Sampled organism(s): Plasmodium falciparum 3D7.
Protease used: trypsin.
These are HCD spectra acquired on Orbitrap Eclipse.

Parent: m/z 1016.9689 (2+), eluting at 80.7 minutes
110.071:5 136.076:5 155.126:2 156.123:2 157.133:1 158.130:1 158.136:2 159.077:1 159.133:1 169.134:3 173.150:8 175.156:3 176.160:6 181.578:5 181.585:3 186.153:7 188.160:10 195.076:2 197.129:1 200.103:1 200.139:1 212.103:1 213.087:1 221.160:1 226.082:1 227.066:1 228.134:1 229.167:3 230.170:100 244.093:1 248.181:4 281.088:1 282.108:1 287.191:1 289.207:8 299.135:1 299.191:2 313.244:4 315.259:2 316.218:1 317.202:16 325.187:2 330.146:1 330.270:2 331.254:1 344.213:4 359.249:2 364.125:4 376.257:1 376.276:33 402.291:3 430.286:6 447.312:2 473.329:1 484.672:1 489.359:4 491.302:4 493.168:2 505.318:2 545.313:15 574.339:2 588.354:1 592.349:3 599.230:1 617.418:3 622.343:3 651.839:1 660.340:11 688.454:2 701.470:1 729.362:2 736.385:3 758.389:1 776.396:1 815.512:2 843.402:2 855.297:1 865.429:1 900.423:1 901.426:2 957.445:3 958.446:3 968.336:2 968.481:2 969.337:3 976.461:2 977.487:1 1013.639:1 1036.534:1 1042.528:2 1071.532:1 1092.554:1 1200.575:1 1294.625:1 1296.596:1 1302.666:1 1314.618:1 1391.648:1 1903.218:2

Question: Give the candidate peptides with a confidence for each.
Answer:
* [TMT6plex]-SLDDS[Phospho]NGGIENMDK[TMT6plex] (confidence 0.99)

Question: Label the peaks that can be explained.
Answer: 228.134 [internal-GGI]; 230.170 [cleaved tag]; 289.207 [a1]; 317.202 [b1]; 359.249 [y1-17]; 376.276 [y1]; 402.291 [a2]; 430.286 [b2]; 491.302 [y2]; 545.313 [b3]; 622.343 [y3]; 660.340 [b4]; 729.362 [b5-98]; 736.385 [y4]; 843.402 [b6-98]; 865.429 [y5]; 900.423 [b7-98]; 957.445 [b8-98]; 958.446 [b8-98 13C]; 1092.554 [y8]

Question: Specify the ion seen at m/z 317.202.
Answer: The signal at m/z 317.202 corresponds to b1, namely the first residue (S), charge 1+.

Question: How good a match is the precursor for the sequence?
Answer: +0.3 ppm, based on a calculated m/z of 1016.9686.